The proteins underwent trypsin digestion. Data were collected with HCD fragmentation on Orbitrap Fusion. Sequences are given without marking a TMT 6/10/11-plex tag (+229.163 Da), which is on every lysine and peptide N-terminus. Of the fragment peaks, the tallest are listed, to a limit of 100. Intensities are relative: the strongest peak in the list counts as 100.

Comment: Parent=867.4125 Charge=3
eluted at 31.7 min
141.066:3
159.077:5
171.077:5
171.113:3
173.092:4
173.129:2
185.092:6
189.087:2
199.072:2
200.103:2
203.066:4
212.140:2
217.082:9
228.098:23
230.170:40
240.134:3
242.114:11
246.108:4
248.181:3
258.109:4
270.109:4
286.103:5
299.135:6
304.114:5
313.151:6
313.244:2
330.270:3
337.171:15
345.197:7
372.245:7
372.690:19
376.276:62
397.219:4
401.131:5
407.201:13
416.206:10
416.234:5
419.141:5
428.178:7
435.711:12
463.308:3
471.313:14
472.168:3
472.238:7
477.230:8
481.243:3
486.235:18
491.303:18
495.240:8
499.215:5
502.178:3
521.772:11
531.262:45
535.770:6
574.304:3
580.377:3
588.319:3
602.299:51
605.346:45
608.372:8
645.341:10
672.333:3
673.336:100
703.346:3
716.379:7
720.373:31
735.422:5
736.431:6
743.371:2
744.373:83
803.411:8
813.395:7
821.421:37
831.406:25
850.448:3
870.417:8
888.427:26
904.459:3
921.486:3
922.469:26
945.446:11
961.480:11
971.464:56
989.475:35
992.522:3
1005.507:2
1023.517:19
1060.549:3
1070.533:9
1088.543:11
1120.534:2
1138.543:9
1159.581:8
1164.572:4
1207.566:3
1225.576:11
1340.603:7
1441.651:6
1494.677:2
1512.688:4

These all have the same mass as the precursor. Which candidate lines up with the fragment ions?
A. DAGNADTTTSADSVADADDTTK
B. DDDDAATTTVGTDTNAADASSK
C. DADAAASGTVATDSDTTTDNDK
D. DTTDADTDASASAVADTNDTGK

C - DADAAASGTVATDSDTTTDNDK. Matched b and y fragment ions: 5 for A, 4 for B, 23 for C and 2 for D.

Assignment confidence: 99%
Assigned peaks: 141.066 = int(AS-H2O), 159.077 = int(AS), 171.113 = int(VA), 173.092 = int(AT), 189.087 = int(TD-CO), 199.072 = int(TD-H2O), 203.066 = int(DS), 217.082 = int(TD), 228.098 = int(SGT-H2O), 230.170 = tag ion, 246.108 = int(SGT), 258.109 = int(ADA), 286.103 = int(TDS-H2O), 304.114 = int(TDS), 345.197 = b(1), 376.276 = y(1), 416.234 = b(2), 419.141 = int(TDSD), 491.303 = y(2), 531.262 = b(3), 574.304 = a(4), 588.319 = y(3)-NH3, 602.299 = b(4), 605.346 = y(3), 645.341 = a(5), 673.336 = b(5), 703.346 = y(4)-NH3, 716.379 = a(6), 720.373 = y(4), 744.373 = b(6), 803.411 = y(5)-H2O, 813.395 = b(7)-H2O, 821.421 = y(5), 831.406 = b(7), 870.417 = b(8)-H2O, 888.427 = b(8), 904.459 = y(6)-H2O, 922.469 = y(6), 961.480 = a(9), 971.464 = b(9)-H2O, 989.475 = b(9), 1005.507 = y(7)-H2O, 1023.517 = y(7), 1060.549 = a(10), 1070.533 = b(10)-H2O, 1088.543 = b(10), 1120.534 = y(8)-H2O, 1138.543 = y(8), 1159.581 = b(11), 1207.566 = y(9)-H2O, 1225.576 = y(9), 1340.603 = y(10), 1441.651 = y(11), 1494.677 = y(12)-H2O, 1512.688 = y(12)